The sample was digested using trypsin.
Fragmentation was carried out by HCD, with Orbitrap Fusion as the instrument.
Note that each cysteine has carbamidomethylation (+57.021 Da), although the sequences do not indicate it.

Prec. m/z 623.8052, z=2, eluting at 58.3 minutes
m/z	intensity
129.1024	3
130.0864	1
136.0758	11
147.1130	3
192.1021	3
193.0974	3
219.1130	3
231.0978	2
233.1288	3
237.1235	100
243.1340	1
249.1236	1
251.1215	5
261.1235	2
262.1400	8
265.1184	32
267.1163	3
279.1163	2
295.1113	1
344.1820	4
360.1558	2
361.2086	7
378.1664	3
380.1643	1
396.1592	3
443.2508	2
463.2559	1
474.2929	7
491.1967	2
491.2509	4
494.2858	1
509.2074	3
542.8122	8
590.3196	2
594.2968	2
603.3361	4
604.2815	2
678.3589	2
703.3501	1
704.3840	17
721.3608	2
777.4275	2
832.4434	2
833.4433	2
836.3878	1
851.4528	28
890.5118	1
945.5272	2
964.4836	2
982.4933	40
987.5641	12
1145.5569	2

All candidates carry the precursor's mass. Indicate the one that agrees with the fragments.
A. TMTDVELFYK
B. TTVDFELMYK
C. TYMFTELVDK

TYMFTELVDK, listed as C.

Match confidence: 99%
Fragment assignments:
129.1024: y1-H2O
130.0864: y1-NH3
136.0758: immonium Y
147.1130: y1
231.0978: internal TE
237.1235: a2
243.1340: internal EL
249.1236: internal FT
251.1215: internal MF-CO
262.1400: y2
265.1184: b2
267.1163: internal YM-CO
279.1163: internal MF
295.1113: internal YM
344.1820: y3-NH3
360.1558: internal FTE-H2O
361.2086: y3
378.1664: internal FTE
380.1643: internal MFT
396.1592: b3
443.2508: internal TELV
474.2929: y4
491.2509: internal FTEL
509.2074: internal MFTE
603.3361: y5
704.3840: y6
833.4433: y7-H2O
851.4528: y7
964.4836: y8-H2O
982.4933: y8
1145.5569: y9